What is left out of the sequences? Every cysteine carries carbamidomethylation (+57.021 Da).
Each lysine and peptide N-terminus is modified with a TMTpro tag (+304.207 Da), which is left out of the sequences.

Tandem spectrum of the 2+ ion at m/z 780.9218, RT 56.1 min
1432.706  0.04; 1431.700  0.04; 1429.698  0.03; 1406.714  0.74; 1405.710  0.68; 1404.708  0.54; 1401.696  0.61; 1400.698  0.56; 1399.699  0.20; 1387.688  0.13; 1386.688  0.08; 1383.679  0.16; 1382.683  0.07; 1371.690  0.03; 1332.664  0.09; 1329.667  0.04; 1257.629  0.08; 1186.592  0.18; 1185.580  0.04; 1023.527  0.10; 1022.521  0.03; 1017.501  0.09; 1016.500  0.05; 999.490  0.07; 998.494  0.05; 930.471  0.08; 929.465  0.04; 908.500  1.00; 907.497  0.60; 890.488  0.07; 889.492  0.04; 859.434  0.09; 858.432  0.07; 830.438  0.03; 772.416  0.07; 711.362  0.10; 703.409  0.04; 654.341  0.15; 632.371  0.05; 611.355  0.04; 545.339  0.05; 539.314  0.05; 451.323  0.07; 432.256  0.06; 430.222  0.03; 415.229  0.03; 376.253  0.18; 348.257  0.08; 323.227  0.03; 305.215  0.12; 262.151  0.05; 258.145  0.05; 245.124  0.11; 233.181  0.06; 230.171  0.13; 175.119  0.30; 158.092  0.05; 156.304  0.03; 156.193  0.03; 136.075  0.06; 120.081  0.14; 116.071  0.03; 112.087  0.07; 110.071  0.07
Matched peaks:
m/z 907.497: y9
m/z 175.119: y1
m/z 376.253: b1
m/z 654.341: b3
m/z 120.081: immonium F
m/z 305.215: intact tag
m/z 245.124: y2-NH3
m/z 711.362: b4
m/z 348.257: a1
m/z 112.087: immonium R-NH3
m/z 858.432: b5
m/z 432.256: y4
m/z 136.075: immonium Y
m/z 258.145: int(SIG)
m/z 158.092: y1-NH3
m/z 545.339: y5
m/z 539.314: b2
m/z 262.151: y2
m/z 632.371: y6
m/z 1016.500: b7
m/z 998.494: b7-H2O
m/z 929.465: b6
m/z 1185.580: y11
m/z 889.492: y9-H2O
m/z 703.409: y7
m/z 830.438: a5
m/z 1022.521: y10
m/z 415.229: y4-NH3
Candidate sequences:
1. AYDGFASIGISR	99%
Mods: only the fixed ones | Elemental formula: C64[13C]7H110N16[15N]2O21 | Precursor error: +1.4 ppm | Explained intensity: 30% | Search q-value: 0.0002 | Species: Homo sapiens | Stretches of unproven order: G9-I10

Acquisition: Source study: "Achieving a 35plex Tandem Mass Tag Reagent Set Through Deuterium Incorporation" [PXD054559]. The sample was prepared from Homo sapiens. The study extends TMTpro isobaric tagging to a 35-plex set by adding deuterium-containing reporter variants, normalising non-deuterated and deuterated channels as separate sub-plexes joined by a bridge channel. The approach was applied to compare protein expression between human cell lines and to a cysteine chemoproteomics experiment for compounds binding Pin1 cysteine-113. Experimental condition: material: cells. Digestion protease: trypsin. How were the ions fragmented? By HCD.